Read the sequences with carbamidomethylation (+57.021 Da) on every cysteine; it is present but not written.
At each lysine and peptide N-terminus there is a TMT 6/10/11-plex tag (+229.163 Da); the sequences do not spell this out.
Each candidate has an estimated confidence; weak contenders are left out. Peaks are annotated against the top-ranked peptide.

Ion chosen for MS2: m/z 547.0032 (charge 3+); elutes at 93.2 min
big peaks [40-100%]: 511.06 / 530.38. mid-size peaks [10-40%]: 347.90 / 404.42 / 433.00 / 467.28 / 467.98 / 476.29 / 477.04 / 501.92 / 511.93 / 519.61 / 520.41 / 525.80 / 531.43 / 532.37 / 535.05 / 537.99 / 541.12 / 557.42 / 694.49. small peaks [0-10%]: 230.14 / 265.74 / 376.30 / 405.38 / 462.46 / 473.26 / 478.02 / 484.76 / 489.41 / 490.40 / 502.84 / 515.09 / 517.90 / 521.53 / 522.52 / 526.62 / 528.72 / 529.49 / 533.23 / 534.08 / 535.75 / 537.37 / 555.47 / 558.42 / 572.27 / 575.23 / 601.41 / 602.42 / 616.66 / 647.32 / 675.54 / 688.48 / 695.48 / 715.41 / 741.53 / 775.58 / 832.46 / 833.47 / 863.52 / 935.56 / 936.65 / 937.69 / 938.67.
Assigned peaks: [(376.30, "y(1) +K"), (530.38, "y(3) +PG"), (265.74, "y(3) 2+"), (601.41, "y(4) +A"), (688.48, "y(5) +S"), (775.58, "y(6) +S"), (832.46, "y(7) +G"), (557.42, "b(3) +TLL"), (694.49, "b(4) +H"), (347.90, "b(4) 2+"), (404.42, "b(5) 2+ +L"), (433.00, "b(6) 2+ +G"), (476.29, "b(7) 2+ +S"), (555.47, "b(9) 2+ +SA"), (467.28, "b(7)-H2O 2+"), (511.06, "b(8)-H2O 2+"), (529.49, "a(3)"), (541.12, "precursor-H2O 3+"), (531.43, "y(3) iso1"), (558.42, "b(3) iso1"), (602.42, "y(4) iso1"), (695.48, "b(4) iso1"), (833.47, "y(7) iso1")]
Possible peptides:
1. TLLHLGSSAPGK | confident
Molecular formula: C68[13C]8H129N17[15N]2O20
Precursor error: +0.4 ppm
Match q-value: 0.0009
Protein: Centrosomal protein of 170 kDa (CEP170, Q5SW79)
Protein positions: 718-729
Taxon: Homo sapiens
Measured neutral mass: 1637.988 Da
Residues the ladder does not order: T1-L3, P10-G11

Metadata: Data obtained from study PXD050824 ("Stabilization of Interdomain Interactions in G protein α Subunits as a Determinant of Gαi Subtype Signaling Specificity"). The sample analysed here came from Homo sapiens. Protease: trypsin. Acquired on Orbitrap Fusion with CID. Fragment m/z values are accurate only to about 0.5.